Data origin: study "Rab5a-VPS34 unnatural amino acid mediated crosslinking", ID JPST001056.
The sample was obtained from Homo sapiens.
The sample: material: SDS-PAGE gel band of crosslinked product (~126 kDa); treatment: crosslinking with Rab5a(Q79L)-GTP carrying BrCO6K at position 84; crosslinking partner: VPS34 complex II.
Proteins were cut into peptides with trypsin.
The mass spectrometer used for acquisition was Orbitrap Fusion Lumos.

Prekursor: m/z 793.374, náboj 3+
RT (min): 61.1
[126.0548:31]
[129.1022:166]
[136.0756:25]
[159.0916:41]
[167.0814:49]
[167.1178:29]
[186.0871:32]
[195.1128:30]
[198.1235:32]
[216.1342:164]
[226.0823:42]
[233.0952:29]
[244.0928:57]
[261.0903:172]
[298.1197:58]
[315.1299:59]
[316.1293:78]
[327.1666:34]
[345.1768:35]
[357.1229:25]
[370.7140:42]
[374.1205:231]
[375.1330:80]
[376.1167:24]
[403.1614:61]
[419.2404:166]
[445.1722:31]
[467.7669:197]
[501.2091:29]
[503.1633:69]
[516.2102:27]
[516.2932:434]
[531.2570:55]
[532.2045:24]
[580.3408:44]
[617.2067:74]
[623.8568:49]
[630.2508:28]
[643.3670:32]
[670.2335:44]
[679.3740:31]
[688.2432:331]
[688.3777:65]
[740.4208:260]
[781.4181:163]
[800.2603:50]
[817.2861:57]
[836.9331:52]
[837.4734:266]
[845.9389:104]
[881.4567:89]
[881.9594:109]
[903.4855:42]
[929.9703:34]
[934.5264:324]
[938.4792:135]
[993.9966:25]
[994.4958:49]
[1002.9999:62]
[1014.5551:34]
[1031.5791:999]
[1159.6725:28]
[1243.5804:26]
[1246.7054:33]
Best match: (-17.03)-QMMENAEWESKPPPPGWRPK
Probability: 0.99
Mods: cyclisation to pyroglutamate on the N-terminus; Elemental formula: C107H156N28O30S2; Matched intensity: 96%; Protein match: Phosphoinositide 3-kinase regulatory subunit 4 (PIK3R4, Q99570); Residues: 963-982; Protein's organism: Homo sapiens; Neutral mass: 2377.100 Da; Residues the ladder does not order: Q1-M3, G16-K20
Explained peaks:
[126.0548:31] none
[129.1022:166] y1-H2O
[136.0756:25] none
[159.0916:41] imm W
[167.0814:49] none
[167.1178:29] int PP-CO
[186.0871:32] int NA
[195.1128:30] int PP
[198.1235:32] int SK-H2O
[216.1342:164] int SK
[226.0823:42] int EN-H2O
[233.0952:29] int ME-CO
[244.0928:57] int EN
[261.0903:172] int ME
[298.1197:58] int EW-H2O
[315.1299:59] int ENA
[316.1293:78] int EW
[327.1666:34] int ESK-H2O
[345.1768:35] int ESK
[357.1229:25] int MEN-H2O
[370.7140:42] y6++
[374.1205:231] b3
[375.1330:80] int MEN
[376.1167:24] none
[403.1614:61] int WES
[419.2404:166] y7++
[445.1722:31] int EWE
[467.7669:197] y8++
[501.2091:29] int NAEW
[503.1633:69] b4
[516.2102:27] int AEWE
[516.2932:434] y9++
[531.2570:55] int WESK
[532.2045:24] int EWES
[580.3408:44] y10++
[617.2067:74] b5
[623.8568:49] y11++
[630.2508:28] none
[643.3670:32] y5
[670.2335:44] b6-H2O
[679.3740:31] y12-H2O++
[688.2432:331] b6
[688.3777:65] y12++
[740.4208:260] y6
[781.4181:163] y13++
[800.2603:50] b7-NH3
[817.2861:57] b7
[836.9331:52] y14-H2O++
[837.4734:266] y7
[845.9389:104] y14++
[881.4567:89] y15++
[881.9594:109] y15++ iso1
[903.4855:42] none
[929.9703:34] y16-NH3++
[934.5264:324] y8
[938.4792:135] y16++
[993.9966:25] y17-H2O++
[994.4958:49] y17-NH3++
[1002.9999:62] y17++
[1014.5551:34] y9-NH3
[1031.5791:999] y9
[1159.6725:28] y10
[1243.5804:26] none
[1246.7054:33] y11